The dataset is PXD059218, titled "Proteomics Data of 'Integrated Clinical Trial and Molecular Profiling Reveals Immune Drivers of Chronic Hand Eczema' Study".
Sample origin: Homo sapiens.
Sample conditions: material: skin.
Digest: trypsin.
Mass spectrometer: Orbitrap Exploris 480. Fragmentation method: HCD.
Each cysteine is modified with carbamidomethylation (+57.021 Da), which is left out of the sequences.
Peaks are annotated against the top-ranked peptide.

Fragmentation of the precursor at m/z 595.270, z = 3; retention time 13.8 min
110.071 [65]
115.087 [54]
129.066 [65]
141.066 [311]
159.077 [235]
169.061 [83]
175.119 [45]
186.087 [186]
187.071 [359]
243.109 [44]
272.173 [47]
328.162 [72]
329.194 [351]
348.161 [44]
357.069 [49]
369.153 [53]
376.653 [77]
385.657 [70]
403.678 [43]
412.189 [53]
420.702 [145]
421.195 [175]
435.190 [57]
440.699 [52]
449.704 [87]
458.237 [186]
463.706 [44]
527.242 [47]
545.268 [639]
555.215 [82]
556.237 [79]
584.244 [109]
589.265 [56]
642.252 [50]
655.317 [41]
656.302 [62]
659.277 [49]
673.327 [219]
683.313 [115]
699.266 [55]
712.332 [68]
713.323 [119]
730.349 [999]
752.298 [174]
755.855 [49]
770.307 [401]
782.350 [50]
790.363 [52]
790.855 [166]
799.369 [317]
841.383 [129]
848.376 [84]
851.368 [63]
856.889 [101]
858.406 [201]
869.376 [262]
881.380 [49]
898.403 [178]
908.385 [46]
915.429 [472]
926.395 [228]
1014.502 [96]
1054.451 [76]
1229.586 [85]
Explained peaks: 175.119: y1 +R | 272.173: y2 +P | 329.194: y3 +G | 458.237: y4 +E | 545.268: y5 +S | 673.327: y6 +Q | 730.349: y7 +G | 858.406: y8 +Q | 915.429: y9 +G | 1014.502: y10 +V | 1229.586: y12 +SQ | 712.332: y14++ +GH | 755.855: y15++ +S | 799.369: y16++ +S | 856.889: y17++ +D | 187.071: b2 +AD | 555.215: b6 | 642.252: b7 +S | 770.307: b8 +Q | 385.657: b8++ | 869.376: b9 +V | 435.190: b9++ | 926.395: b10 +G | 463.706: b10++ | 1054.451: b11 +Q | 556.237: b12++ +G | 655.317: y6-H2O | 656.302: y6-NH3 | 328.162: y6-H2O++ | 713.323: y7-NH3 | 841.383: y8-NH3 | 420.702: y8-H2O++ | 421.195: y8-NH3++ | 898.403: y9-NH3 | 449.704: y9-NH3++ | 790.363: y16-H2O++ | 790.855: y16-NH3++ | 848.376: y17-NH3++ | 169.061: b2-H2O | 752.298: b8-H2O | 376.653: b8-H2O++ | 851.368: b9-H2O | 908.385: b10-H2O | 159.077: a2 | 589.265: precursor-H2O+++ | 186.087: int. GQ | 243.109: int. GQG | 369.153: int. SSGH | 110.071: immonium H
Proposed peptide: ADSSGHSQVGQGQSEGPR
Confidence: 99%
Calculated monoisotopic mass: 1782.7881 Da; Intensity explained: 87%; Cleavages seen: 16 of 17; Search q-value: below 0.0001; Protein: Filaggrin (FLG, P20930); Organism: Homo sapiens; Residues the ladder does not order: G5-H6